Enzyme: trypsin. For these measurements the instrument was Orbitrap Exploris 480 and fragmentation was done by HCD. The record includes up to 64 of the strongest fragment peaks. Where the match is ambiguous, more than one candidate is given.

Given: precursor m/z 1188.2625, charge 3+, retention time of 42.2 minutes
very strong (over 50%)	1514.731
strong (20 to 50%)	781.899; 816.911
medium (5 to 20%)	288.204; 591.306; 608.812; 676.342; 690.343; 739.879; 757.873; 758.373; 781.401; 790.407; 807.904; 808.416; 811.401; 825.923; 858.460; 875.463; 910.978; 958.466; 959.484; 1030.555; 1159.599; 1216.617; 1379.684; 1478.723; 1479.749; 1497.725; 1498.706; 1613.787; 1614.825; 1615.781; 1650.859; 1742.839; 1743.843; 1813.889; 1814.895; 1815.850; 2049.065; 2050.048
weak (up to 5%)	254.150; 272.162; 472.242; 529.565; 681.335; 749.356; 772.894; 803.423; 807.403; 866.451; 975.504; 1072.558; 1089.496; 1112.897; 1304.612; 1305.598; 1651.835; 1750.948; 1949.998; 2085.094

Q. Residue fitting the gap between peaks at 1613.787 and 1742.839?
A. The gap equals 129.052 and corresponds to glutamate (E), which has a residue mass of 129.043.

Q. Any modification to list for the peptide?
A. No reportable modification.

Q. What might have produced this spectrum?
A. RGTILSTETAEGYVTAVAEVPLNTMFGYSTDLR (confidence 99%)

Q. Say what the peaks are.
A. y2 288.204, y5 591.306, y7 811.401, y8 958.466, y9 1089.496, y11 1304.612, y13 1514.731, y13²⁺ 757.873, y14 1613.787, y14²⁺ 807.403, y15 1742.839, y16 1813.889, b8 858.460, b10 1030.555, b11 1159.599, b12 1216.617, b12²⁺ 608.812, b13 1379.684, b13²⁺ 690.343, b14 1478.723, b14²⁺ 739.879, b15²⁺ 790.407, b16 1650.859, b16²⁺ 825.923, b17²⁺ 875.463, b18²⁺ 910.978, b19 1949.998, b19²⁺ 975.504, b20 2049.065, y13-NH3 1497.725, y13-NH3²⁺ 749.356, y30-H2O²⁺ 1615.781, b13-H2O²⁺ 681.335, b15-H2O²⁺ 781.401, b15-NH3²⁺ 781.899, b16-H2O²⁺ 816.911, b17-H2O²⁺ 866.451, int. GTI-H2O 254.150, int. GTI 272.162, y13²⁺ isotope 758.373, y14²⁺ isotope 807.904, y15 isotope 1743.843, y16 isotope 1814.895